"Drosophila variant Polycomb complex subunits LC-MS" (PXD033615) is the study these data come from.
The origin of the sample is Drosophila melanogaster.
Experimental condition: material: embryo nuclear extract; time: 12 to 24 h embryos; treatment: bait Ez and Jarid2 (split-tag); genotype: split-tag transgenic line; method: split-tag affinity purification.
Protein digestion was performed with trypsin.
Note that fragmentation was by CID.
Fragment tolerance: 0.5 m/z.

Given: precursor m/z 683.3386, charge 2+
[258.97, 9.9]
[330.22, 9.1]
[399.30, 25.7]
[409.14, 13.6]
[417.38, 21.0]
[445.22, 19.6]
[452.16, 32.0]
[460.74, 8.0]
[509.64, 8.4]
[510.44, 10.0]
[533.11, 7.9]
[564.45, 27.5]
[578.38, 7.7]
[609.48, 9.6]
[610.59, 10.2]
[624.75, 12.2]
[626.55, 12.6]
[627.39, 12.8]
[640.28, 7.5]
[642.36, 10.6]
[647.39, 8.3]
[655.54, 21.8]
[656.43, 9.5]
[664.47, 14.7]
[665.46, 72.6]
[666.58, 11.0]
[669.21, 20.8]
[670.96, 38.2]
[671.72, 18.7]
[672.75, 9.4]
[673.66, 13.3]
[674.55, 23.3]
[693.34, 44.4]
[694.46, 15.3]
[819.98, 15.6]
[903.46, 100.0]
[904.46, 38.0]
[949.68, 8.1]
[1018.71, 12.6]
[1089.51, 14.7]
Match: EFADPIEFIER
Estimated confidence: firm
Modified residues: none | Elemental formula: C63H92N14O20 | Calculated monoisotopic mass: 1364.6612 Da | Mass error: +1.0 ppm | Bonds covered: 6 of 10 | Taxon: Drosophila melanogaster | Measured neutral mass: 1364.663 Da | Order not fixed by the main ion series: E1-F2, P5-I6, I9-R11
Peak identities: y(3) (417.38), y(4) (564.45), y(5) (693.34), y(7) (903.46), y(7)^2 (452.16), y(8) (1018.71), y(9) (1089.51), b(8) (949.68), y(3)-18 (399.30), b(3)-18 (330.22), b(4)-18 (445.22), b(6)-18 (655.54), p-18^2 (674.55), b(6)-18 isotope (656.43), y(5) isotope (694.46), y(7) isotope (904.46)